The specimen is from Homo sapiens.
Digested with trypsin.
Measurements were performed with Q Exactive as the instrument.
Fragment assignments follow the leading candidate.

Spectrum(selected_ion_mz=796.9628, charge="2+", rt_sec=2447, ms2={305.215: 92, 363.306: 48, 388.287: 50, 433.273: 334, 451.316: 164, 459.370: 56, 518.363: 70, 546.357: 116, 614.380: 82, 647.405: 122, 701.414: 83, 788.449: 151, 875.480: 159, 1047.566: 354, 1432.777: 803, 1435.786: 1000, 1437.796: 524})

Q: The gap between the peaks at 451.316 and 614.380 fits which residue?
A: The interval measures 163.064 and matches tyrosine (Y), residue mass 163.063.

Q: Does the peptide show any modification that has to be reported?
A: Yes; a TMTpro tag on the N-terminus and a TMTpro tag on K9.

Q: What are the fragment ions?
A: intact tag = 305.215; b1 = 433.273; y1 = 451.316; a2 = 518.363; b2 = 546.357; y2 = 614.380; b3 = 647.405; y3 = 701.414; y4 = 788.449; y5 = 875.480; y7 = 1047.566

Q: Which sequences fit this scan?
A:
1) [TMTpro]-QITASSSYK[TMTpro], probability 99%

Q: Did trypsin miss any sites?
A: No, none.

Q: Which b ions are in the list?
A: b1, b2 and b3.

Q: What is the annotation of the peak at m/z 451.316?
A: At m/z 451.316 the ion is y1, which denotes the last residue (K), charge 1+.